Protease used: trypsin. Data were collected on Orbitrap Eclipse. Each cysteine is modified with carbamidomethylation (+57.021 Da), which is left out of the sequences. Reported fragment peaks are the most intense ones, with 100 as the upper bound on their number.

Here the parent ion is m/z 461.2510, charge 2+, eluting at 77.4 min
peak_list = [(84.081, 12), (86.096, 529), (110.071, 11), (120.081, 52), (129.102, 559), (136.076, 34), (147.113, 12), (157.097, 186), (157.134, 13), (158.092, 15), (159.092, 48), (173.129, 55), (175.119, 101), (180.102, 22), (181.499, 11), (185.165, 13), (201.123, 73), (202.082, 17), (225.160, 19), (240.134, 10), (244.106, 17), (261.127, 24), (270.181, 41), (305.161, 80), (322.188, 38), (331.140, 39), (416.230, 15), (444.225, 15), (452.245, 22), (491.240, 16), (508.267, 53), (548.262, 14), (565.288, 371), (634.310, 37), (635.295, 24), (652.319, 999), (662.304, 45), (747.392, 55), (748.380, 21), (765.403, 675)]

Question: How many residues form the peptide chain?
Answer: The peptide is 8 residues long.

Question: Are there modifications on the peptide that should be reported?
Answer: No, none to report.

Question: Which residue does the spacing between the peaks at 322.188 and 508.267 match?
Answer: gap=186.079; residue=tryptophan (W); residue mass=186.079

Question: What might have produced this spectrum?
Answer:
  GVLSGWFR - almost certain

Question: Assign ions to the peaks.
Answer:
* 175.12 = y1
* 322.19 = y2
* 508.27 = y3
* 565.29 = y4
* 652.32 = y5
* 765.40 = y6
* 157.10 = b2
* 270.18 = b3
* 158.09 = y1-NH3
* 305.16 = y2-NH3
* 491.24 = y3-NH3
* 548.26 = y4-NH3
* 634.31 = y5-H2O
* 635.30 = y5-NH3
* 748.38 = y6-NH3
* 129.10 = a2
* 452.25 = parent-H2O++
* 173.13 = int(LS-CO)
* 201.12 = int(LS)
* 244.11 = int(GW)
* 331.14 = int(SGW)
* 444.23 = int(LSGW)
* 86.10 = imm(L/I)
* 120.08 = imm(F)
* 159.09 = imm(W)

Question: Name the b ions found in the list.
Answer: b2 and b3.

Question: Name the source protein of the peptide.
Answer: Carrier superfamily protein (TGME49_208560, S8FC35), residues 627 to 634.

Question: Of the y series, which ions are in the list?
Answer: y1, y2, y3, y4, y5 and y6.

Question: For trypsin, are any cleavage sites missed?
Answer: No, none.